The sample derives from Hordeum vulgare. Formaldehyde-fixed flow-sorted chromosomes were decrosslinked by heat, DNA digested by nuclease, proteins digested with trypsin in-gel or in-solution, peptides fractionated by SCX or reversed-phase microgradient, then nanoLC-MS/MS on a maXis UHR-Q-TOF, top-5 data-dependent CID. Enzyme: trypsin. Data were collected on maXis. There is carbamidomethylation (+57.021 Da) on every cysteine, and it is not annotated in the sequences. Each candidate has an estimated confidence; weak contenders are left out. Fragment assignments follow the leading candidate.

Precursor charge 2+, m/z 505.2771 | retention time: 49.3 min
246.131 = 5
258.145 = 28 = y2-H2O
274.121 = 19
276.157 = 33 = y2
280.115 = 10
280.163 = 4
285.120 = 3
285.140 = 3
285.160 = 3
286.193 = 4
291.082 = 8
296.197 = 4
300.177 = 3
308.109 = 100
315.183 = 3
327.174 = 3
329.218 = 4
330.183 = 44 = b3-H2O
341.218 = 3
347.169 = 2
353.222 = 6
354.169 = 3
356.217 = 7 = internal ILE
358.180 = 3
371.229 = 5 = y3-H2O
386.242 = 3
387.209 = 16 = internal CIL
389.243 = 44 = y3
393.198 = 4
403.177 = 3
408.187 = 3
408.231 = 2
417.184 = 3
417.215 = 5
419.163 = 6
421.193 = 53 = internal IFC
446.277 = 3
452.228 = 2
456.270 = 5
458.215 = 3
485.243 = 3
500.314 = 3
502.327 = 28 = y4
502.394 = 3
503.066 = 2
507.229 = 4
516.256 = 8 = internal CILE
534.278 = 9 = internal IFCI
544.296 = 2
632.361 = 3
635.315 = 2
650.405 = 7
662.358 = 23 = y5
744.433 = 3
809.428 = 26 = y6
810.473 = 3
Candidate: SIFCILEK, almost certain
Error: +8.2 ppm
Bond coverage: 5 of 7
Order taken from the database: S1-I2, E7-K8